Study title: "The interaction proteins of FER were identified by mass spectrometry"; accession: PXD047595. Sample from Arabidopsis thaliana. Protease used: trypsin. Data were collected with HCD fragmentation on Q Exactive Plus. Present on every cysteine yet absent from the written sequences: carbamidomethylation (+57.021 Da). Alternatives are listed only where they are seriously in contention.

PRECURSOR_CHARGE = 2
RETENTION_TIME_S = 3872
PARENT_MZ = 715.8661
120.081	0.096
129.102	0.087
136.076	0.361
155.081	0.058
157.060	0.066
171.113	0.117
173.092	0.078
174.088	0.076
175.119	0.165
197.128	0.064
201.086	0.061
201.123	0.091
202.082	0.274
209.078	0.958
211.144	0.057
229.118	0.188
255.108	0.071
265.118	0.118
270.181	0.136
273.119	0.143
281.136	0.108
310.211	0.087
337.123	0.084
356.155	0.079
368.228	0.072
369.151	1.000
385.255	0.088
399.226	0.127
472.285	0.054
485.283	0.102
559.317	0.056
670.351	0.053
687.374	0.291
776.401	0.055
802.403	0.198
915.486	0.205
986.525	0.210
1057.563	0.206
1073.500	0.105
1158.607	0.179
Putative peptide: NSATAALDQSSPLR
Confidence: 99%
PTMs: none
Elemental formula: C58H99N19O23
Monoisotopic mass: 1429.7161 Da
Error: +1.1 ppm
Share of listed intensity explained: 37%
Protein match: Peroxidase 57 (PER57, Q43729)
Residues: 226-239
Protein's organism: Arabidopsis thaliana
Observed mass: 1429.718 Da
Order taken from the database: N1-S2, P12-L13
Annotated peaks: 175.119 y1, 385.255 y3, 472.285 y4, 559.317 y5, 687.374 y6, 802.403 y7, 915.486 y8, 986.525 y9, 1057.563 y10, 1158.607 y11, 202.082 b2, 273.119 b3, 368.228 y3-NH3, 670.351 y6-NH3, 255.108 b3-H2O, 356.155 b4-H2O, 174.088 a2